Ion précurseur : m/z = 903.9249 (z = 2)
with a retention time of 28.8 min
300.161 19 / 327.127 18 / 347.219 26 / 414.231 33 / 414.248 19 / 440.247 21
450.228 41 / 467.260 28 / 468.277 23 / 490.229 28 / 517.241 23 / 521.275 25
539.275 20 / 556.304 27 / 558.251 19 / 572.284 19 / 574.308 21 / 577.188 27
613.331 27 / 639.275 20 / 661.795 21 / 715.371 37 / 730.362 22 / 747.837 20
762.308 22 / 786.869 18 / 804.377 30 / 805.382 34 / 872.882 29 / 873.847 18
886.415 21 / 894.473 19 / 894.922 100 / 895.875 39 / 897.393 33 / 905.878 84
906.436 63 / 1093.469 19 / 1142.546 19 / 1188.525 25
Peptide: QAITAAGTGC[Carbamidomethyl]MAALDAER
Reliability: strong
Other possibilities: none
Precursor mass error: -2.6 ppm | Bonds covered: 8 of 17 | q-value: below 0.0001 | Order taken from the database: Q1-A2, G9-L14, D15-R18
Annotation: 414.231 b4; 467.260 b5-H2O; 490.229 y4; 539.275 b6-NH3; 556.304 b6; 613.331 b7; 661.795 y13++; 747.837 y15++; 804.377 y16++; 894.922 precursor-H2O++; 1093.469 y10

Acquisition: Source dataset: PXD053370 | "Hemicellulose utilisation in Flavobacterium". Organism(s): Flavobacterium sp. F52. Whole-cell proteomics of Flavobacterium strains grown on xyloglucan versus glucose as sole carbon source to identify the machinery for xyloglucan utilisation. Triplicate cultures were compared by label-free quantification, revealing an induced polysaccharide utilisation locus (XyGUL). Sample conditions: strain: DSM2064 (UW101); material: whole cells; medium: minimal A medium with xyloglucan. Enzyme: trypsin. The instrument in this experiment was Orbitrap Fusion.